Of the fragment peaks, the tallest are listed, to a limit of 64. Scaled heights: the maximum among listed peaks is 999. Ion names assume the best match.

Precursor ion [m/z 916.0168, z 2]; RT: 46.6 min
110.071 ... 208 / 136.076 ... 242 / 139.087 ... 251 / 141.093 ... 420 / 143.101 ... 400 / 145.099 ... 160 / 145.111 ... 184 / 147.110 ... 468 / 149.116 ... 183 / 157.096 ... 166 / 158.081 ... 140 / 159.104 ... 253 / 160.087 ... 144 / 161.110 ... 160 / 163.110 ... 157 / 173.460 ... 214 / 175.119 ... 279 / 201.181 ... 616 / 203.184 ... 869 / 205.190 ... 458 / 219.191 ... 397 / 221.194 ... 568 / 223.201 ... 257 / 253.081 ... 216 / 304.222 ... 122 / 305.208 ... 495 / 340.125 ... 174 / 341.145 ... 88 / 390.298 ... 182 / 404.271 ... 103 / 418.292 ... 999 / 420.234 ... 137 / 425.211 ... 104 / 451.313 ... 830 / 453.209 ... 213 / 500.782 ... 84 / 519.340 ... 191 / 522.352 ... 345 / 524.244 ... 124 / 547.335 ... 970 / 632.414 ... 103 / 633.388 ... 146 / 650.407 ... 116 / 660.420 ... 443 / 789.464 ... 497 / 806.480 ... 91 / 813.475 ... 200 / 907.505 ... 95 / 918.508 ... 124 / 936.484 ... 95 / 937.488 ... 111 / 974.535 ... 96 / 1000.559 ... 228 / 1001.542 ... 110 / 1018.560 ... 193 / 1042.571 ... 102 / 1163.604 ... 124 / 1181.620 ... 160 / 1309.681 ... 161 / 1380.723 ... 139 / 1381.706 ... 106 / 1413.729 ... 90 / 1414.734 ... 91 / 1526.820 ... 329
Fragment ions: y1 +K[+304.2054] at 451.313; y2 +A at 522.352; y3 +Q at 650.407; y4 +Y at 813.475; y6 +QT at 1042.571; y9 +ELE at 1413.729; b1 +[+304.2054]-L at 418.292; b2 +E at 547.335; b3 +L at 660.420; b4 +E at 789.464; b6 +QT at 1018.560; b7 +Y at 1181.620; b8 +Q at 1309.681; b9 +A at 1380.723; y3-NH3 at 633.388; b6-H2O at 1000.559; b6-NH3 at 1001.542; b7-H2O at 1163.604; a1 at 390.298; a2 at 519.340; a3 at 632.414; parent-NH3++ at 907.505; Imm-Y at 136.076; whole tag at 305.208; y9 isotope at 1414.734
Best match: [+304.2054]-LELEQTYQAK[+304.2054] - 0.99
Formula: C68[13C]14H135N19[15N]2O25; Precursor error: -8.6 ppm; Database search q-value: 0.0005; Measured neutral mass: 1830.019 Da; Order not fixed by the main ion series: Q5-T6

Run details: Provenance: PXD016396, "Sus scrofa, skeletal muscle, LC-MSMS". The biological source of the sample is Sus scrofa domesticus. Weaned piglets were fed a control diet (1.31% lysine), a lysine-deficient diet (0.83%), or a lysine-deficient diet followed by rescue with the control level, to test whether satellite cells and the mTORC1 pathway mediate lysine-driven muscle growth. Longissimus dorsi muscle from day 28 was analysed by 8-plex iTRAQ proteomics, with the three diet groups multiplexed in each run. Sample conditions: run type: fraction series; strain: Duroc x Landrace x Large White crossbred; material: longissimus dorsi skeletal muscle; multiplexed diets: control (1.31% lysine), lysine deficiency (0.83% lysine), lysine rescue, pooled reference; fraction: 10. Protease used: trypsin. Data were collected with HCD fragmentation on Orbitrap Fusion.